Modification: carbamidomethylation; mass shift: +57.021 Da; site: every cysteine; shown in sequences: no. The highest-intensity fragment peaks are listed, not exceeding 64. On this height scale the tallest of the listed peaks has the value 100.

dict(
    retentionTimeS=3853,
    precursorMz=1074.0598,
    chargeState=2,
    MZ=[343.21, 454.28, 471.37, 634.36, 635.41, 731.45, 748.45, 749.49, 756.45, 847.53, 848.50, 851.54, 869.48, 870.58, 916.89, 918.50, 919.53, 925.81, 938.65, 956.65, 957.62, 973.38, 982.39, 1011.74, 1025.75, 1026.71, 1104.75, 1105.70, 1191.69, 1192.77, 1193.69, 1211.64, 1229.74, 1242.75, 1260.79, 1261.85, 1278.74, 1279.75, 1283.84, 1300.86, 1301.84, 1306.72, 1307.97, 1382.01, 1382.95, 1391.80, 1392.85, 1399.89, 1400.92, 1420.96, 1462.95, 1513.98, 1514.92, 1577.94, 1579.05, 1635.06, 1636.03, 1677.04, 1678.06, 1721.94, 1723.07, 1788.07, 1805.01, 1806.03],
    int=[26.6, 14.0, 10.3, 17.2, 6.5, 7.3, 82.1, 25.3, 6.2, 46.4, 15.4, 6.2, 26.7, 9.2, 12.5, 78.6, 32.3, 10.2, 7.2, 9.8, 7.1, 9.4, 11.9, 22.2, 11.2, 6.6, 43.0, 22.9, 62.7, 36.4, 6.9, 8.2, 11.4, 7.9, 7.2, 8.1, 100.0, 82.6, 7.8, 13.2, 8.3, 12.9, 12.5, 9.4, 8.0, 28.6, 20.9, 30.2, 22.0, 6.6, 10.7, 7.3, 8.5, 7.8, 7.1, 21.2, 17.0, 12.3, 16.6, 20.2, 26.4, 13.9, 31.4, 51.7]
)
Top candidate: AIIQSGS(fo)ALSSWAVNYQPVK [80%]; AIIQS(fo)GSALSSWAVNYQPVK [5%]
Neutral mass: 2146.105 Da
Peaks accounted for for the first candidate:
mz,ion
1278.74,y11
1279.75,y11 13C
748.45,y6
918.50,y8
1191.69,y10
847.53,y7
1104.75,y9
1192.77,y10 13C
919.53,y8 13C
1805.01,b17
1399.89,b14
1391.80,y12
869.48,b9
343.21,y3
1723.07,y16 13C
749.49,y6 13C
1105.70,y9 13C
1400.92,b14 13C
1635.06,y15
1392.85,y12 13C
1721.94,y16
634.36,y5
1636.03,y15 13C
848.50,y7 13C
454.28,y4-NH3
1788.07,b17-NH3
1300.86,b13
1677.04,b16
982.39,y18 2+
1229.74,b12
1025.75,b11-H2O
1462.95,y13
471.37,y4
925.81,y17 2+
956.65,b10
870.58,b9 13C
1514.92,b15 13C
1301.84,b13 13C
1211.64,b12-H2O
1577.94,y14
1283.84,b13-NH3
1513.98,b15
731.45,y6-NH3
1260.79,y11-H2O
938.65,b10-H2O
957.62,b10 13C
1579.05,y14 13C
635.41,y5 13C
851.54,b9-H2O
756.45,b8

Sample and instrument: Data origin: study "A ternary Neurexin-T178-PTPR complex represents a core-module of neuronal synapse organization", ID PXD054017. Species listed for the study: Mus musculus and Rattus norvegicus. Experimental condition: material: brain membrane fraction; treatment: affinity purification with anti-NLGN3; method: Orbitrap Elite, CID top10. Enzymatic digestion was performed using trypsin. Frag. method: CID. Expect fragment mass errors of up to 0.5 m/z.